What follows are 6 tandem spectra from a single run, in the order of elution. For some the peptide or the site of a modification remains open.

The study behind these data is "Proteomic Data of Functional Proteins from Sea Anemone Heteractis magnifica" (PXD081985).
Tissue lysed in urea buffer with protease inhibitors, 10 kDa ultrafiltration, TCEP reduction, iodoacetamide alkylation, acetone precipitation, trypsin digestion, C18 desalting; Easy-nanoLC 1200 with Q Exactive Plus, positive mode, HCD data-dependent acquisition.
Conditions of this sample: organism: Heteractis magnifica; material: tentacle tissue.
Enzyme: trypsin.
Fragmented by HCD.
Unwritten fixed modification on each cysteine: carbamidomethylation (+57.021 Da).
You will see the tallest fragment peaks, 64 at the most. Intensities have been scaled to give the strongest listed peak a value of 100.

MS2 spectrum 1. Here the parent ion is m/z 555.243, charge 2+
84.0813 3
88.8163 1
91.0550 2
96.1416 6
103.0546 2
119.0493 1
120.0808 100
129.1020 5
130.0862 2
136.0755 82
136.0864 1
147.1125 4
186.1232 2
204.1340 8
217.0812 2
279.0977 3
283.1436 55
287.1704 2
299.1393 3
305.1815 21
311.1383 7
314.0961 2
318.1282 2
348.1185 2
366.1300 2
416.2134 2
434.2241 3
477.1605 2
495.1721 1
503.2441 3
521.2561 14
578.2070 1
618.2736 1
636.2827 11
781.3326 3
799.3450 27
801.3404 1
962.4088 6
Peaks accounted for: 120.0808 (immonium F); 136.0755 (immonium Y); 283.1436 (a2); 799.3450 (y7); 305.1815 (y3); 521.2561 (y5); 636.2827 (y6); 204.1340 (y2); 311.1383 (b2); 962.4088 (y8); 129.1020 (y1-H2O); 147.1125 (y1); 434.2241 (y4); 84.0813 (immonium K-NH3); 279.0977 (int YD); 503.2441 (y5-H2O); 781.3326 (y7-H2O); 318.1282 (int SET); 366.1300 (int YDS); 217.0812 (int SE); 416.2134 (y4-H2O); 287.1704 (y3-H2O); 186.1232 (y2-H2O); 130.0862 (y1-NH3); 348.1185 (int YDS-H2O); 618.2736 (y6-H2O); 495.1721 (int YDSE)
Candidate: FYYDSETGK
Conf.: 0.99
Could also be: n/a

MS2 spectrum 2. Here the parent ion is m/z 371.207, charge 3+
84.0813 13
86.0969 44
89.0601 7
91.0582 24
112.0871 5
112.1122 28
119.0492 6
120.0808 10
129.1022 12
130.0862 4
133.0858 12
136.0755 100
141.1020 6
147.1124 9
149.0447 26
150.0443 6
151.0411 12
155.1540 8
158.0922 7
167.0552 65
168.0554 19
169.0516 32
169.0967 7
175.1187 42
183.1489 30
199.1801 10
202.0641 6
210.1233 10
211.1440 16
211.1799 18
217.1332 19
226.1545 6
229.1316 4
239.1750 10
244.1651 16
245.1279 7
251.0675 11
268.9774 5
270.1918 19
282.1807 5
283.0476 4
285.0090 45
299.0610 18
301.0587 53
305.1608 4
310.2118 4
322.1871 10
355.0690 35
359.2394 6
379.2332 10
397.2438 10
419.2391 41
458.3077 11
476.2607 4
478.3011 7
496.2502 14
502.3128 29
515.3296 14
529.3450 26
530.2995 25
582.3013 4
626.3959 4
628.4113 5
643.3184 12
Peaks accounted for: 136.0755 (immonium Y); 86.0969 (immonium L/I); 175.1187 (y1); 419.2391 (y3); 270.1918 (b2); 120.0808 (immonium F); 210.1233 (y3^2+); 322.1871 (y2); 158.0922 (y1-NH3); 112.0871 (immonium R-NH3); 305.1608 (y2-NH3); 582.3013 (y4)
Candidate: RLPYYPFR
Conf.: 0.85
Could also be: n/a

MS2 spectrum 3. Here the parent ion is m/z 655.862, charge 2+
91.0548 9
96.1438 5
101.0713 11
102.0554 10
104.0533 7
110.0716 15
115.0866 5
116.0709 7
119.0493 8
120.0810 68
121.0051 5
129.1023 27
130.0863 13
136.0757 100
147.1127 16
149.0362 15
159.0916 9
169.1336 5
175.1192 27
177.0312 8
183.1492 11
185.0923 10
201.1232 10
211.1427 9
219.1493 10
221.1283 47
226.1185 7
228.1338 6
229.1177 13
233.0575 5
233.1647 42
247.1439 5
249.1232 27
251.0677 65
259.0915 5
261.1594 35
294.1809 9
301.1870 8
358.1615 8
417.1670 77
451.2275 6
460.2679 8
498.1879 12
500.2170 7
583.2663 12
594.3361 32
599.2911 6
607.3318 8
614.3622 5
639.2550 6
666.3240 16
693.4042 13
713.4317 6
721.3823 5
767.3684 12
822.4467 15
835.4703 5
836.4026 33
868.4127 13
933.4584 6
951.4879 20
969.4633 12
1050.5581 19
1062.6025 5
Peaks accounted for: 120.0810 (immonium F); 233.1647 (a2); 261.1594 (b2); 594.3361 (y5); 951.4879 (y8); 1050.5581 (y9); 822.4467 (y7); 693.4042 (y6); 101.0713 (immonium Q); 102.0554 (immonium E); 358.1615 (int VEE); 226.1185 (y2-H2O); 116.0709 (y1)
Candidate: LFVEEVPRPQP
Conf.: 0.90
Could also be: n/a

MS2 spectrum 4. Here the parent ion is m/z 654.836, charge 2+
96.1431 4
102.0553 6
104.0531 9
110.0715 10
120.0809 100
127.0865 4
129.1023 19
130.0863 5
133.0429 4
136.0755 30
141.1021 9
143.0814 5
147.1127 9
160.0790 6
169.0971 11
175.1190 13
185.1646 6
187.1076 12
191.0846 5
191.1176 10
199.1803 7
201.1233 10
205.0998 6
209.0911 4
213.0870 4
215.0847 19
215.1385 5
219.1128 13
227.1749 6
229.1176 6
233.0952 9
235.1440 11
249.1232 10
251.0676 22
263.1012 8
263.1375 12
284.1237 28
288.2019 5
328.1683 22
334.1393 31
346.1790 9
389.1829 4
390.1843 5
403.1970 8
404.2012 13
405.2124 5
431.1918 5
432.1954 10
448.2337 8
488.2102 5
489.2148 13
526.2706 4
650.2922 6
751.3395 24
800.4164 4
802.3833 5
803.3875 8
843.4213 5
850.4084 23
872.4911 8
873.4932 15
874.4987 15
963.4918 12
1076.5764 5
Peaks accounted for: 751.3395 (y6); 850.4084 (y7); 328.1683 (b3-H2O); 215.0847 (b2-H2O); 175.1190 (y1); 963.4918 (y8); 104.0531 (immonium M); 233.0952 (b2); 346.1790 (b3); 448.2337 (y3); 205.0998 (a2); 650.2922 (y5); 843.4213 (b8-H2O); 288.2019 (y2); 1076.5764 (y9); 133.0429 (immonium C(cam))
Candidate: MTLLVTSDCIR
Conf.: 0.99
Could also be: n/a

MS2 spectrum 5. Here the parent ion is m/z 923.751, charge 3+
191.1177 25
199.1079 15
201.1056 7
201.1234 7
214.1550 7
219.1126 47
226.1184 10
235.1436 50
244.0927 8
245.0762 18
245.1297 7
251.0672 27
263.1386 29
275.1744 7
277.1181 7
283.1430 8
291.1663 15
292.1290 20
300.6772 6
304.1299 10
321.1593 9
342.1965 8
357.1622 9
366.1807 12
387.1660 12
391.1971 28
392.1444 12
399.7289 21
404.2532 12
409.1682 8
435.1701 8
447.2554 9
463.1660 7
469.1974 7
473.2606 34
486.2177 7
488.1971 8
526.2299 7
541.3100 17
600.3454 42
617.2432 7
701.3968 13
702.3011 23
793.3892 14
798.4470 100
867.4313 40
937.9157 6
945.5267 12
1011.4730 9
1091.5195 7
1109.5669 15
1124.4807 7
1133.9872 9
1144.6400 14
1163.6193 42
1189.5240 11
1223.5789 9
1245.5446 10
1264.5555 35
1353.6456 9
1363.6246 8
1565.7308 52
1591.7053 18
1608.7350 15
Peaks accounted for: no ion series assigned
Candidate: unknown

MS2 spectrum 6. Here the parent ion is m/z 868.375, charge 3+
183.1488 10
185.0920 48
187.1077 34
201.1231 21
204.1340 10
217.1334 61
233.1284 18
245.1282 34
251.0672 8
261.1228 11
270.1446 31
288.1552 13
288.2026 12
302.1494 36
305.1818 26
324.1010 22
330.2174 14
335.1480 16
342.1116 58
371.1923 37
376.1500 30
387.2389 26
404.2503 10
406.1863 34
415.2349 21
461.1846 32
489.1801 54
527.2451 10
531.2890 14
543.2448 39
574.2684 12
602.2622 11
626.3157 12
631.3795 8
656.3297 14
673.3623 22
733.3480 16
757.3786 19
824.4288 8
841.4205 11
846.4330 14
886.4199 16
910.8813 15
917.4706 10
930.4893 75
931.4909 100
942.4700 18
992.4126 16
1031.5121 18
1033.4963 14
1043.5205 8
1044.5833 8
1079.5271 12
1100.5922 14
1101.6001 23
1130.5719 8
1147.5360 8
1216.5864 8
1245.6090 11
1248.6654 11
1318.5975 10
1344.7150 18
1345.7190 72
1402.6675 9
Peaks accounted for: no ion series assigned
Candidate: unidentified